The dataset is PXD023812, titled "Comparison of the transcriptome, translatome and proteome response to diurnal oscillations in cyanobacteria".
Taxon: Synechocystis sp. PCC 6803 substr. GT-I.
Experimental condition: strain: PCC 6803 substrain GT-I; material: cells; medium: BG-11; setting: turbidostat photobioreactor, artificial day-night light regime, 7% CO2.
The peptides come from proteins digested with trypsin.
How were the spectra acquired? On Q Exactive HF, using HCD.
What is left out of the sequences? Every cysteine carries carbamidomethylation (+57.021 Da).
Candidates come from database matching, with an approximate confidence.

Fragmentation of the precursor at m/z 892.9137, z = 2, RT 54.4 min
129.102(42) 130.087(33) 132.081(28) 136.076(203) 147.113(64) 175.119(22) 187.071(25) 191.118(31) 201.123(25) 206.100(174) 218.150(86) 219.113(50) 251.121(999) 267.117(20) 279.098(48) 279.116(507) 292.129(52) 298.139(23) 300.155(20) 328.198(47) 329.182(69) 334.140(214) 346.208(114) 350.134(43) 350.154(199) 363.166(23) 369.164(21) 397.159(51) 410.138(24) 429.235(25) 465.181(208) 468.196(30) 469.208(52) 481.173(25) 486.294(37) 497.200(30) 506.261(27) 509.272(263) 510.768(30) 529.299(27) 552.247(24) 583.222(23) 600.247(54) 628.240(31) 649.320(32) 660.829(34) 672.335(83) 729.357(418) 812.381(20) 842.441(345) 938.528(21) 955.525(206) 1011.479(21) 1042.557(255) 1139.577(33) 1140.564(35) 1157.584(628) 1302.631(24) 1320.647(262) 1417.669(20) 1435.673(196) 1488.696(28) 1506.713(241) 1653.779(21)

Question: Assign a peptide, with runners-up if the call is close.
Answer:
  MFADYN[+0.9840]SILGYYQAK - confident

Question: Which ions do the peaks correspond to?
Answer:
129.102: y1-H2O
130.087: y1-NH3
136.076: immonium Y
147.113: y1
187.071: int. AD
191.118: int. FA-CO
201.123: y2-NH3
218.150: y2
219.113: int. FA
251.121: a2
279.098: int. DY
279.116: b2
292.129: int. YQ
328.198: y3-H2O
329.182: y3-NH3
334.140: int. FAD
346.208: y3
350.134: int. ADY
350.154: b3
363.166: int. YQA
429.235: int. N[+0.9840]SIL
465.181: b4
497.200: int. FADY
509.272: y4
600.247: a5
628.240: b5
660.829: y11 2+
672.335: y5
729.357: y6
842.441: y7
955.525: y8
1042.557: y9
1139.577: y10-H2O
1140.564: y10-NH3
1157.584: y10
1302.631: y11-H2O
1320.647: y11
1417.669: y12-H2O
1435.673: y12
1488.696: y13-H2O
1506.713: y13
1653.779: y14